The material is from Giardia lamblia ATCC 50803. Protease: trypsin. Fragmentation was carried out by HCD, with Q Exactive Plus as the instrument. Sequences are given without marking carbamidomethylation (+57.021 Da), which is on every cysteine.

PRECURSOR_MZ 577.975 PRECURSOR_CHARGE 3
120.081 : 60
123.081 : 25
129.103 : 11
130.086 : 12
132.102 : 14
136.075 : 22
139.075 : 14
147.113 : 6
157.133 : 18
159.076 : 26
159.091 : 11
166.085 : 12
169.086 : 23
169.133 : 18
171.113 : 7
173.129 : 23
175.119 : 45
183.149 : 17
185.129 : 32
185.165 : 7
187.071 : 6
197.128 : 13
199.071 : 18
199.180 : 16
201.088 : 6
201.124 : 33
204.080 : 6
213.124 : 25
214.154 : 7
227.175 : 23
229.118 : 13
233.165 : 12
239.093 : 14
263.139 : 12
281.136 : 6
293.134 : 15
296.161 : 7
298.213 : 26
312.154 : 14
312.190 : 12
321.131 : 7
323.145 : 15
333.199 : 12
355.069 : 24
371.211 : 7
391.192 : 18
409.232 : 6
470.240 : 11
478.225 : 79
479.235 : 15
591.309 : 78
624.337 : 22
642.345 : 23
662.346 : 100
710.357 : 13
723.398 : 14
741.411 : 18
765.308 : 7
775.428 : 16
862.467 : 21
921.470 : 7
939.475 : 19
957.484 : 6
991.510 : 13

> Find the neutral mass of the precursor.
The expression (m/z − 1.00728) × 3 evaluates to 1730.903 Da.

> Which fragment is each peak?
[(175.12, "y1"), (391.19, "y3"), (478.23, "y4"), (591.31, "y5"), (296.16, "y5 2+"), (662.35, "y6"), (775.43, "y7"), (862.47, "y8"), (991.51, "y9"), (642.35, "b6"), (741.41, "b7"), (957.48, "b9"), (624.34, "b6-H2O"), (723.40, "b7-H2O"), (939.48, "b9-H2O"), (214.15, "a2"), (157.13, "LA-CO internal"), (173.13, "SL-CO internal"), (185.13, "LA internal"), (201.09, "AE internal"), (201.12, "SL internal"), (229.12, "VE internal"), (298.21, "LAL internal")]

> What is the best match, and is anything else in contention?
QLAESLVESLALSTDR [confident]

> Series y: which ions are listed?
y1, y3, y4, y5, y6, y7, y8 and y9.

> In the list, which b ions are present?
b6, b7 and b9.